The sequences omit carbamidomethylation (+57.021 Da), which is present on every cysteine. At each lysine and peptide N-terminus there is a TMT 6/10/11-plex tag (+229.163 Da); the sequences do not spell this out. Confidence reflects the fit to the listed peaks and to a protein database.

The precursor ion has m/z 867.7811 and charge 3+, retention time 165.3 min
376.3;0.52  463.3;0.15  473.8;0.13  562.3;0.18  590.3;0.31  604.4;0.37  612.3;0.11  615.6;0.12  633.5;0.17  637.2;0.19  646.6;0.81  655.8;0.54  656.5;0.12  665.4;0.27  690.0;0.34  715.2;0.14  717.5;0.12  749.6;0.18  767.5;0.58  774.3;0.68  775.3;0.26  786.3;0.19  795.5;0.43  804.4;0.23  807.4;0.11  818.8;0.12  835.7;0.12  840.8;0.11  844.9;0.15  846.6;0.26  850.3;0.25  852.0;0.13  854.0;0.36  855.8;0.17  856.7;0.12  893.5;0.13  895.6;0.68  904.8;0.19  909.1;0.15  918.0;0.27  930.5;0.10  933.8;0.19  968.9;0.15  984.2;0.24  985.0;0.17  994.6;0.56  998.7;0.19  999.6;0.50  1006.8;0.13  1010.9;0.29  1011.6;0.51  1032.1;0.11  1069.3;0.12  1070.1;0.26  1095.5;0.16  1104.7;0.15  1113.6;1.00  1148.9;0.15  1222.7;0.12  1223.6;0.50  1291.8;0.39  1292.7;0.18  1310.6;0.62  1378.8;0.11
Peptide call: SWDMGSTTQSPSLVQYDLK
Match confidence: very strong
Mods: only the fixed ones
Monoisotopic mass: 2600.3198 Da
Precursor mass error: +0.6 ppm
Source protein: Ubiquitin-associated protein 2-like (UBAP2L, Q14157)
Location: 389-407
Precursor neutral mass: 2600.321 Da
Cleavage: one end was not made by the enzyme
Labelled peaks: {"376.3": "y1", "590.3": "a3", "604.4": "y3", "612.3": "b9 2+", "646.6": "y9 2+", "655.8": "b10 2+", "690.0": "y10 2+", "767.5": "y4", "795.5": "b13-H2O 2+ or y12-H2O 2+", "804.4": "y12 2+ or b13 2+", "854.0": "b14 2+", "893.5": "b6", "895.6": "y5", "909.1": "b15-H2O 2+", "918.0": "b15 2+ or y15-H2O 2+", "994.6": "y6", "999.6": "b16 2+", "1095.5": "b8", "1104.7": "b18-H2O 2+", "1113.6": "b18 2+", "1223.6": "b9", "1291.8": "y9", "1292.7": "y9 M+1", "1310.6": "b10", "1378.8": "y10"}

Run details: Organism: Homo sapiens. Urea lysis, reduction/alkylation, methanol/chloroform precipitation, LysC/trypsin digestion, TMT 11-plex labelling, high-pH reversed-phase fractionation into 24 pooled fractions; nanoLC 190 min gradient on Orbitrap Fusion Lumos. Sample details: run type: fraction series; strain: Jurkat; material: cells; health: T-cell acute lymphoblastic leukemia cell line; time: 4 hours; tmt channels: vehicle (DMSO) x3, ALV1 1 µM, ALV2 1 µM; fraction: 15. Digestion was done with trypsin. Mass spectrometer Orbitrap Fusion Lumos, fragmentation CID. Fragment masses are of low resolution, good to about 0.5 m/z.